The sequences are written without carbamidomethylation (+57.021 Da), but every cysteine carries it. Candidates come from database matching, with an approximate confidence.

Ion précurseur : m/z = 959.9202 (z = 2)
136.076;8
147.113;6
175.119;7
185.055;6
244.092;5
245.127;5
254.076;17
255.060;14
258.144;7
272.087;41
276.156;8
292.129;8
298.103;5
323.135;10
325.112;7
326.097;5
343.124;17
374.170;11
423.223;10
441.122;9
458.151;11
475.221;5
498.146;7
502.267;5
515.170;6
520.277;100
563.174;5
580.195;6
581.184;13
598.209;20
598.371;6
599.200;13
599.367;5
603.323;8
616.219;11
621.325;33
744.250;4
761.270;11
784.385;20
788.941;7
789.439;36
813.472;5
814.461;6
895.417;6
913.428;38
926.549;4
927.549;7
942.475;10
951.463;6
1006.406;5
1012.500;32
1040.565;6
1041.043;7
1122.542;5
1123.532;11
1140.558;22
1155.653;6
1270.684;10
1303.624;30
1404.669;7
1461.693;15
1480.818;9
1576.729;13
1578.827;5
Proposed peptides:
- [+42.0106]-DNADGTYQVEYTPFEK [uncertain]
Observed mass: 1917.826 Da
Ion assignments:
ion	m/z
y1	147.113
y2	276.156
y3	423.223
y4	520.277
y5	621.325
y6	784.385
y7	913.428
y8	1012.500
y9	1140.558
y10	1303.624
y11	1404.669
y12	1461.693
y13	1576.729
b2	272.087
b3	343.124
b4	458.151
b5	515.170
b6	616.219
b9	1006.406
y2-H2O	258.144
y4-H2O	502.267
y7-H2O	895.417
y9-H2O	1122.542
y9-NH3	1123.532
b2-H2O	254.076
b2-NH3	255.060
b3-H2O	325.112
b3-NH3	326.097
b4-NH3	441.122
b5-NH3	498.146
b6-H2O	598.209
b6-NH3	599.200
b7-H2O	761.270
a2	244.092
int(PF)	245.127
int(YQ)	292.129
int(PFE)	374.170
int(TPFE)	475.221
imm. Y	136.076

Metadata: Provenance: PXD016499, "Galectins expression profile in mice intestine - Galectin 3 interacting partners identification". In terms of species, the sample is from Mus musculus. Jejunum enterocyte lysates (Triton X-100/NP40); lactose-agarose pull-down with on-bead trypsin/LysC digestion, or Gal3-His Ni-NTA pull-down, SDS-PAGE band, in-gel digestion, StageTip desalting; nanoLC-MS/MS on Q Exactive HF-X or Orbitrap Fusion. Conditions of this sample: strain: C57BL/6; material: jejunum enterocytes. The peptides come from proteins digested with trypsin. Fragmentation | HCD.